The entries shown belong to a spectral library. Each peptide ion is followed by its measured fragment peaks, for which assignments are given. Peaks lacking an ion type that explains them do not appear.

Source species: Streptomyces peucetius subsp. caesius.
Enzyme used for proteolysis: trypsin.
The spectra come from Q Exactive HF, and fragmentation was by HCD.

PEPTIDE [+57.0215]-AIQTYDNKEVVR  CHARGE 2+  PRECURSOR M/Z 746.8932
136.075   3 Imm-Y
158.092   3 y1-NH3
175.119   25 y1
212.101   3 int. QT-H2O
214.155   100 a2
230.112   4 int. QT
242.150   25 b2
274.186   4 y2
370.206   5 b3
373.251   5 y3
453.240   4 b4-H2O
471.252   3 b4
502.294   5 y4
617.314   9 y10-H2O++
617.808   12 y10-NH3++
626.314   3 y10++
630.385   4 y5
744.437   15 y6
842.429   2 y7-NH3
859.460   13 y7
1022.528   17 y8
1106.537   3 y9-NH3
1123.573   32 y9
1233.627   9 y10-H2O
1234.613   20 y10-NH3
1251.633   30 y10
1364.711   2 y11
P(correct): 0.85